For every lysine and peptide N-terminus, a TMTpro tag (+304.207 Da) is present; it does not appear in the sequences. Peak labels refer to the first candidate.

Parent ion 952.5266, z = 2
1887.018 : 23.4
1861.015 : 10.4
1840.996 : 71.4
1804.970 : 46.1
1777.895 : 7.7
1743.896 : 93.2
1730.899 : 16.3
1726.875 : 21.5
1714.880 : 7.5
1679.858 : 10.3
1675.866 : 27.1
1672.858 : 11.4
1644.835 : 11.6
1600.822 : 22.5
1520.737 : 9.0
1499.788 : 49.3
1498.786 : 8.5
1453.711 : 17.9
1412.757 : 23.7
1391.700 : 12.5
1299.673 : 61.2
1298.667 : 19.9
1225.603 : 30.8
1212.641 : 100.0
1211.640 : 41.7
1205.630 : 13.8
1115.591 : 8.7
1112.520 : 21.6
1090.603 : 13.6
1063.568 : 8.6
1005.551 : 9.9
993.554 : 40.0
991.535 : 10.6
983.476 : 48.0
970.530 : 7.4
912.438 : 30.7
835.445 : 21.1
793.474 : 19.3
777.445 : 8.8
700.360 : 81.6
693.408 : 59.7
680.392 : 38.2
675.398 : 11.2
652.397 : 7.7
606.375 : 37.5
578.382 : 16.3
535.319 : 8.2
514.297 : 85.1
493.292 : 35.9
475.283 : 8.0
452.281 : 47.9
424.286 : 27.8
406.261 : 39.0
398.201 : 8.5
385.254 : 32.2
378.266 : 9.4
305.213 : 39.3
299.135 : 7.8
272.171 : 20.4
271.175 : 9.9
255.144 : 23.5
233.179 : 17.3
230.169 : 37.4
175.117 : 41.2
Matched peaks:
175.117	y1
970.530	y8
1211.640	y11
1298.667	y12
1498.786	y14
406.261	b1
493.292	b2
606.375	b3
693.408	b4
991.535	b8
1090.603	b9
271.175	y2-NH3
475.283	b2-H2O
675.398	b4-H2O
378.266	a1
578.382	a3
299.135	internal-PGSG
398.201	internal-PGSGV
305.213	cleaved tag
Sequence: TSLSPGSGVVTYYLR
ID confidence: firm, 99%
Modifications: only the fixed ones
Backbone bonds with an ion: 8 of 14
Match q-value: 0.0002
Protein match: Cytoplasmic aconitate hydratase (Aco1, P28271)
Protein positions: 469-483
Precursor neutral mass: 1903.039 Da
Residues whose order the peaks leave open: P5-S7, V10-L14

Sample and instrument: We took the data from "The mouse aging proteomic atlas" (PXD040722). Species sampled: Mus musculus. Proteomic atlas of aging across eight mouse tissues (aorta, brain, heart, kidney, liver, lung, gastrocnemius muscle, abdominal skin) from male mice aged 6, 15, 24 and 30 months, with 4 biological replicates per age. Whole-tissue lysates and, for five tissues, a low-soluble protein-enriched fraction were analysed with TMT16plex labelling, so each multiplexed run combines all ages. Sample conditions: strain: C57BL/6J; genotype: wild type; mixed in run: ages 6, 15, 24 and 30 months. The digesting enzyme was trypsin. Instrument | Orbitrap Fusion Lumos.